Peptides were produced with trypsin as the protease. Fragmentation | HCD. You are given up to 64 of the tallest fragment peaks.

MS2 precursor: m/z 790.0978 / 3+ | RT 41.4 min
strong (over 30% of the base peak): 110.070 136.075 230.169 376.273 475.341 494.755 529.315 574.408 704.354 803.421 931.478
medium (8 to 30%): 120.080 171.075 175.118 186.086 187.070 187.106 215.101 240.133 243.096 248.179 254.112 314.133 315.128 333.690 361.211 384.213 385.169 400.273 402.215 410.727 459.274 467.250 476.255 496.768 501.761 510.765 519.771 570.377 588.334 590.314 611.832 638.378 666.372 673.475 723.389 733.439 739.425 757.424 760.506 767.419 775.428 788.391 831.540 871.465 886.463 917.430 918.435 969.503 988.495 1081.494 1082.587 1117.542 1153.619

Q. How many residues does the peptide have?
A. A total of 19 residues.

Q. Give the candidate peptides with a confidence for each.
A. [TMT6plex]-ASAMNVQGEVSAYASVVVK[TMT6plex] - 99%

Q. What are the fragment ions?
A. 376.273 -> y1, 475.341 -> y2, 574.408 -> y3, 673.475 -> y4, 760.506 -> y5, 831.540 -> y6, 459.274 -> b3, 590.314 -> b4, 704.354 -> b5, 803.421 -> b6, 931.478 -> b7, 988.495 -> b8, 1117.542 -> b9, 775.428 -> a6, 186.086 -> int(QG), 187.070 -> int(GE), 187.106 -> int(VS), 315.128 -> int(QGE), 136.075 -> Y immonium, 230.169 -> whole tag